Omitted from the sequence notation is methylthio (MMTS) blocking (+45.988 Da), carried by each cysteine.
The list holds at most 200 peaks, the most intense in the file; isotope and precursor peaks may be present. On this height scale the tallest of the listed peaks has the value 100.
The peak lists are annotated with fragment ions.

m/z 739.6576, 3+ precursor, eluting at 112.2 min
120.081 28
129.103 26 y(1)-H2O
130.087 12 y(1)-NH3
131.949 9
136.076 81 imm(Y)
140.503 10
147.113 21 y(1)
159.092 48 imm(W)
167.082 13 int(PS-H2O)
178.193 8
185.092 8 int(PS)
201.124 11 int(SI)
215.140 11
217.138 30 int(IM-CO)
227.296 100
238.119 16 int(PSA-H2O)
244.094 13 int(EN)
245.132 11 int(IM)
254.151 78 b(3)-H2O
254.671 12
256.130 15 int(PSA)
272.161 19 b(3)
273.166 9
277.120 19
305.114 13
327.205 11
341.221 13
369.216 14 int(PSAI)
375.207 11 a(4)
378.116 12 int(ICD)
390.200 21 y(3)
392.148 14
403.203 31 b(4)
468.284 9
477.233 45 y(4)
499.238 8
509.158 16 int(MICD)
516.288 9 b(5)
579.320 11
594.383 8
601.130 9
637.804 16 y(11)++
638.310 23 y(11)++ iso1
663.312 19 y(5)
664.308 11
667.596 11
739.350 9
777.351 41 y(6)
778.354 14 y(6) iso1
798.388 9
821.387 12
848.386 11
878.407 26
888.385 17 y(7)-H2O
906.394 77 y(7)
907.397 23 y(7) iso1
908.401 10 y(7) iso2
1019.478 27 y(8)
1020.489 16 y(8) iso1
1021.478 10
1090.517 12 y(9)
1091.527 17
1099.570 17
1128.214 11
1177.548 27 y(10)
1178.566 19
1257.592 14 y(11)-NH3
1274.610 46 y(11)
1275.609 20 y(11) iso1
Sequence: ASIMICDYPSAIENWSNEK [firm]
Modified residues: only the fixed ones; Elemental formula: C95H145N23O32S3; Monoisotopic mass: 2215.9588 Da; Precursor error: -3.5 ppm; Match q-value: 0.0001; Stretches of unproven order: A1-I3, C6-Y8, N17-E18

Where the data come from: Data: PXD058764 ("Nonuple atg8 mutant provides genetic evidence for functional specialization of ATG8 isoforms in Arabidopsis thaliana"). Organism of origin: Arabidopsis thaliana. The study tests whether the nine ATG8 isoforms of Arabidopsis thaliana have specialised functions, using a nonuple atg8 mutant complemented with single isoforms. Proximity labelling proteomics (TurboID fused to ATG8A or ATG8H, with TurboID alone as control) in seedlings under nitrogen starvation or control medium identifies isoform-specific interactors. The digest was prepared with trypsin. Precursors were fragmented using HCD; instrument: Orbitrap Exploris 480.